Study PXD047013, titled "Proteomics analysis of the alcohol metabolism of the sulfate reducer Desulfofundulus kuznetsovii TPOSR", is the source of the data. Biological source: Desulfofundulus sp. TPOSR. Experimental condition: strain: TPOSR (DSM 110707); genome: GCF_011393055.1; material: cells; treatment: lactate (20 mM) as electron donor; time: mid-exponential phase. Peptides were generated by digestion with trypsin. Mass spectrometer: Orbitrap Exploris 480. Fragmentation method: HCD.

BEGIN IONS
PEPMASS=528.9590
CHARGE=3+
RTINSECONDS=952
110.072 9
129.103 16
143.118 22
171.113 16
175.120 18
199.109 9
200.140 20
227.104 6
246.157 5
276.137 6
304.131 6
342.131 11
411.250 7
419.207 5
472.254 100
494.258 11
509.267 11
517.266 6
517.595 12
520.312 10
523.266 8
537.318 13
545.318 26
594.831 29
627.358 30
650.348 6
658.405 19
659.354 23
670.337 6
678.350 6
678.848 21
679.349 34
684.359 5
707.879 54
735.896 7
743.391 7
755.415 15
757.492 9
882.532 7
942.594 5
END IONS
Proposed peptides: {"VAPEDMGKVIGKQGR": "firm, 99%"}
Modifications: none; Chemical formula: C67H117N21O21S; Share of listed intensity explained: 55%; Bond coverage: 9 of 14
What each peak is: y1 = 175.120, y5 = 545.318, y6 = 658.405, y9 = 942.594, y10^2 = 537.318, y11^2 = 594.831, y12^2 = 659.354, y13^2 = 707.879, y13^3 = 472.254, y14^2 = 743.391, b2 = 171.113, y12-H2O^2 = 650.348, a2 = 143.118, int. PED = 342.131